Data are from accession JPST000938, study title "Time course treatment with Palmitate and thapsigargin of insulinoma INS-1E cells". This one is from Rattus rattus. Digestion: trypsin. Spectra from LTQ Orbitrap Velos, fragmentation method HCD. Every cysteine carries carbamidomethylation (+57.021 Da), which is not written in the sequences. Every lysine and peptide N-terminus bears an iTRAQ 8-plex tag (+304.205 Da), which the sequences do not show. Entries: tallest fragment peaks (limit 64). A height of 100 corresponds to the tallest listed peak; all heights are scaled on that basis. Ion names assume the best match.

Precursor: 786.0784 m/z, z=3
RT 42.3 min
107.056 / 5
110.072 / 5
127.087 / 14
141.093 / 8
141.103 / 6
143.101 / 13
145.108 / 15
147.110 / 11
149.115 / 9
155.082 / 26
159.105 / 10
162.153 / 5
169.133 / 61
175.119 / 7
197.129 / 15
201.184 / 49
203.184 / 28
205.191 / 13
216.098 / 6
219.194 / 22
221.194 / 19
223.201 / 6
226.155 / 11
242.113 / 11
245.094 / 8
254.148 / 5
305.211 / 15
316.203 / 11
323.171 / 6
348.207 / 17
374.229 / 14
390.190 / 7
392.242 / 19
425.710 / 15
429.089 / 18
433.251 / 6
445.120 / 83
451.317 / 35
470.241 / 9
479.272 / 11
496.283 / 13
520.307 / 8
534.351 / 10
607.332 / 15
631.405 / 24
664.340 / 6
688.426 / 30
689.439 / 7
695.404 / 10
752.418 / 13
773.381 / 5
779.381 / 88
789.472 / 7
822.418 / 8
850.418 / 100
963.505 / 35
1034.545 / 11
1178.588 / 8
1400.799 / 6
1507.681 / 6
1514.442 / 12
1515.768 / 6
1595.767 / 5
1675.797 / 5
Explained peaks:
  451.317 y1 +K
  695.404 y3 +PM[Oxidation]
  348.207 y3^2+
  752.418 y4 +G
  392.242 b1 +S
  479.272 b2 +S
  607.332 b3 +Q
  664.340 b4 +G
  779.381 b5 +D
  850.418 b6 +A
  963.505 b7 +L
  1034.545 b8 +A
  1178.588 b10 +SG
  534.351 y2-CH4SO
  631.405 y3-CH4SO
  316.203 y3-CH4SO^2+
  688.426 y4-CH4SO
  789.472 y5-CH4SO
  822.418 a6
  216.098 internal ASG
  242.113 internal SGP
  254.148 internal GPV
  305.211 cleaved tag
  689.439 y4-CH4SO 13C
Shortlist:
1. SSQGDALASGPVETGPM[Oxidation]K (prob. 0.99)
PTMs: oxidation on M17
Calculated monoisotopic mass: 2355.2201 Da
Precursor mass error: -2.9 ppm
Matched intensity: 46%
Cleavages seen: 12 of 17
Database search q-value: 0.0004
Protein: Serine/threonine-protein kinase mTOR (Mtor, P42346)
Residues: 1239-1256
Precursor neutral mass: 2355.213 Da